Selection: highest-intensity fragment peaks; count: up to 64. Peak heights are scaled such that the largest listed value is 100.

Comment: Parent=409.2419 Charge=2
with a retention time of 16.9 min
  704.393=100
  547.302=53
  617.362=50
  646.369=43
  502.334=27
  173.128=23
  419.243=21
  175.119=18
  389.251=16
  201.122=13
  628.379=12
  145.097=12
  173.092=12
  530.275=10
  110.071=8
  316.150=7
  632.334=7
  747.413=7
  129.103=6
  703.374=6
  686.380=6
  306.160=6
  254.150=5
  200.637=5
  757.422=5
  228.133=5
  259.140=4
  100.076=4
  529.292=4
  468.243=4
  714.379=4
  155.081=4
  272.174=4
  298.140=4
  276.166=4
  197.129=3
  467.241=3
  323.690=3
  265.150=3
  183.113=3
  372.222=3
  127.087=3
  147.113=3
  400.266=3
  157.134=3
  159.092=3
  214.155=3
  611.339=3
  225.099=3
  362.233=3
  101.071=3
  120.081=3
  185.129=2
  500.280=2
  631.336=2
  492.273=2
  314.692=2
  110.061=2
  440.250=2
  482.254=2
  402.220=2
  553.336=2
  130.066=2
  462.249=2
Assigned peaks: 175.12 y1 | 276.17 y2 | 389.25 y3 | 502.33 y4 | 617.36 y5 | 704.39 y6 | 201.12 b2 | 316.15 b3 | 259.14 y2-NH3 | 372.22 y3-NH3 | 686.38 y6-H2O | 183.11 b2-H2O | 298.14 b3-H2O | 173.13 a2
Interpretation: ISDIITR (99%)
Modified residues: none; Calculated monoisotopic mass: 816.4705 Da; Backbone bonds with an ion: 6 of 6; Protein: Chaperone protein HtpG (htpG, B2UP42); Precursor neutral mass: 816.469 Da; Residues the ladder does not order: none

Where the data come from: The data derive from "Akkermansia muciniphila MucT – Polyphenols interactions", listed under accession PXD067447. Species sampled: Akkermansia muciniphila ATCC BAA-835. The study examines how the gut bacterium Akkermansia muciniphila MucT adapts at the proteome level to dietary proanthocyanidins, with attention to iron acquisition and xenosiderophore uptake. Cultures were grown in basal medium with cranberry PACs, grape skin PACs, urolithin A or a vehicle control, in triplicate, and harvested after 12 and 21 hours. Recorded for this sample: strain: MucT (ATCC BAA-835); material: cells; medium: basal medium; treatment: vehicle control; time: 12 h. Enzymatic digestion was performed using trypsin. These are HCD spectra acquired on Orbitrap Exploris 480.